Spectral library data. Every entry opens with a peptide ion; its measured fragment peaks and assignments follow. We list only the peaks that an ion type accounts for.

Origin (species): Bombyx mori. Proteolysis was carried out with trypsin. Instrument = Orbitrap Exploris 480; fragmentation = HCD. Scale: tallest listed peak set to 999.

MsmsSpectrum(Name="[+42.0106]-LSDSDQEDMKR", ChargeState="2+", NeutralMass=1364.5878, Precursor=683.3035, x=[175.120, 203.066, 215.139, 225.124, 243.135, 340.153, 358.161, 395.183, 434.256, 504.725, 549.281, 605.757, 674.297, 678.326, 806.388, 921.415, 1008.445, 1106.438, 1123.472, 1210.505], rel=[473, 108, 535, 464, 272, 144, 179, 98, 332, 223, 224, 147, 548, 293, 476, 353, 588, 111, 999, 880], annotation=["y(1)", "internal SD", "a(2)", "b(2)-H2O", "b(2)", "b(3)-H2O", "b(3)", "y(6)-NH3^2", "y(3)", "y(8)^2", "y(4)", "y(10)^2", "precursor-H2O^2", "y(5)", "y(6)", "y(7)", "y(8)", "y(9)-NH3", "y(9)", "y(10)"])
Estimated confidence: 0.85

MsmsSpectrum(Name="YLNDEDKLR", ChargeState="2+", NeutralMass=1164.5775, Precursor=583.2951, x=[136.076, 158.093, 175.119, 228.135, 230.078, 249.160, 277.156, 288.204, 343.164, 388.202, 416.299, 436.710, 445.223, 493.254, 501.766, 531.327, 574.790, 642.360, 660.370, 757.392, 758.376, 775.397, 871.437, 872.415, 889.440, 985.497, 1002.524], rel=[999, 19, 163, 28, 21, 610, 108, 50, 19, 24, 126, 32, 131, 26, 128, 83, 26, 18, 166, 20, 19, 211, 30, 185, 770, 40, 128], annotation=["imm Y", "y(1)-NH3", "y(1)", "internal LN", "internal ND", "a(2)", "b(2)", "y(2)", "internal LND", "y(6)^2", "y(3)", "y(7)-NH3^2", "y(7)^2", "y(8)-NH3^2", "y(8)^2", "y(4)", "precursor-NH3^2", "y(5)-H2O", "y(5)", "y(6)-H2O", "y(6)-NH3", "y(6)", "y(7)-H2O", "y(7)-NH3", "y(7)", "y(8)-NH3", "y(8)"])
Estimated confidence: 0.99

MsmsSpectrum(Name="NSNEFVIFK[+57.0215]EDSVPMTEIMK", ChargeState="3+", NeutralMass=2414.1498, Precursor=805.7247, x=[174.088, 202.083, 278.154, 299.100, 330.149, 391.164, 391.235, 425.216, 445.168, 459.194, 572.275, 621.332, 732.859, 787.369, 849.421, 912.474, 1150.562, 1279.593, 1464.710, 1611.774], rel=[274, 471, 204, 122, 104, 240, 134, 206, 155, 370, 283, 155, 189, 128, 999, 124, 135, 274, 157, 189], annotation=["a(2)", "b(2)", "y(2)", "b(3)-NH3", "internal PMT", "internal NEF", "y(3)", "y(7)^2", "b(4)", "internal PMTE", "internal PMTEI", "y(5)", "y(12)^2", "b(7)-NH3", "y(7)", "y(15)^2", "y(10)", "y(11)", "y(12)", "y(13)"])
Estimated confidence: 0.90